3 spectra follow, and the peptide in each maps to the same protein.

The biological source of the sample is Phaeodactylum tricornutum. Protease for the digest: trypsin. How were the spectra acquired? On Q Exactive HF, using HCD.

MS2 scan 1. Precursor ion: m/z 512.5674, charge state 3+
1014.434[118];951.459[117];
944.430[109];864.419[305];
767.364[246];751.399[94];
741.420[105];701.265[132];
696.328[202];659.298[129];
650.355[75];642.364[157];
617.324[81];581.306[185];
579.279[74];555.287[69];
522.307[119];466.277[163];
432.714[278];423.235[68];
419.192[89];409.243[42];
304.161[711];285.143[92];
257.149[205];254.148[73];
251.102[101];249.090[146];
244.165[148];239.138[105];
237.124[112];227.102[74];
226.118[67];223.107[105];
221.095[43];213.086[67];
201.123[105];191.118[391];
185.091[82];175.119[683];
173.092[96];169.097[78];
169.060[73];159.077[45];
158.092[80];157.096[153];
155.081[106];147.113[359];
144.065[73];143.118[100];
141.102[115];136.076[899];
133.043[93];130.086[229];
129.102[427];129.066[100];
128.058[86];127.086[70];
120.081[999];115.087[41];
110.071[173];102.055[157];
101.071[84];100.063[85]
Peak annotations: {"immonium F": 120.081, "y2": 304.161, "y1": 175.119, "a2": 191.118, "immonium E": 102.055, "y11 2+": 659.298, "y8": 944.430, "immonium C(cam)": 133.043, "y3": 419.192, "y5": 617.324, "y1-NH3": 158.092, "y10 2+": 579.279}
Top hit: AFC(cam)GRPDDVVDER
Probability correct: 0.99
Alternatives: n/a
Another precursor seems to contribute: M(ox)TGLYSPADDYKR, 3+, precursor 511.57. Ions: b2 249.090, y3 466.277, y4 581.306, y5 696.328, y6 767.364, y7 864.419

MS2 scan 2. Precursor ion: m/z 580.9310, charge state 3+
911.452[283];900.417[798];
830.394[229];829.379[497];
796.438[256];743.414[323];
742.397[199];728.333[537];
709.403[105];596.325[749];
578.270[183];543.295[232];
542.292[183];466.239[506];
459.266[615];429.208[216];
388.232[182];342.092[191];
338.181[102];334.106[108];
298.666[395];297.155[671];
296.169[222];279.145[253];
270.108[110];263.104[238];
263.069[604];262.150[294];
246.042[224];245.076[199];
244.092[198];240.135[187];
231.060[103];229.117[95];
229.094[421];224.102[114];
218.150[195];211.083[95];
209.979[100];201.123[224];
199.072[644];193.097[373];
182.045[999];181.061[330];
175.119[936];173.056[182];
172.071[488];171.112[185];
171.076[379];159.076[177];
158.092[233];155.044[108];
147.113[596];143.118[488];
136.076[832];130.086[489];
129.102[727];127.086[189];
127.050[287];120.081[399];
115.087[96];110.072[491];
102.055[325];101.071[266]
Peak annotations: {"y1": 175.119, "y5": 596.325, "y4": 459.266, "immonium H": 110.072, "b2": 172.071, "b3": 229.094, "y5 2+": 298.666, "immonium E": 102.055, "y8": 911.452, "y7": 796.438, "y1-NH3": 158.092, "y10 2+": 578.270, "y3": 388.232, "b2-NH3": 155.044, "y6": 709.403, "b3-H2O": 211.083}
Top hit: GNGIEDDEDSLHANVR
Probability correct: 0.99
Alternatives: n/a
Another precursor seems to contribute: DM(ox)ATFDQYR, 2+, precursor 581.74. Ions: b2 263.069, b3 334.106, y2 338.181, y3 466.239, y5 728.333, y6 829.379, y7 900.417

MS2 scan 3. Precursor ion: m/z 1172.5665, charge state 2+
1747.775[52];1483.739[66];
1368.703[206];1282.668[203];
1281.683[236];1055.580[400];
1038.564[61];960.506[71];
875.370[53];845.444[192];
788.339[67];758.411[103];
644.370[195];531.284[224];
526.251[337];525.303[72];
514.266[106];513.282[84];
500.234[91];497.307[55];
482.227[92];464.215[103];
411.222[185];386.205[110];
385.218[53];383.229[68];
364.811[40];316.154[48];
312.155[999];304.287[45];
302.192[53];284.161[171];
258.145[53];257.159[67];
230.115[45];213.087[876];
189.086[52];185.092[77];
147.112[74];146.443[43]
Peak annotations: {"int. PDV": 312.155, "y9": 1055.580, "int. PDVVD": 526.251, "y11": 1281.683, "y4": 531.284, "y12": 1368.703, "y5": 644.370, "y7": 845.444, "int. PDVV": 411.222, "y3-NH3": 386.205, "y6": 758.411, "b5-H2O": 482.227, "b5": 500.234, "y1": 147.112, "int. PLSNI": 525.303, "y2-H2O": 257.159, "y13": 1483.739, "y9-NH3": 1038.564, "a3": 258.145, "y3-H2O": 385.218, "b2": 189.086}
Top hit: STPDVVDFDSPEPLSNIQQQK
Probability correct: 0.99
Alternatives: n/a

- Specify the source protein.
  Uncharacterized protein (PHATRDRAFT_42689, B7FP70).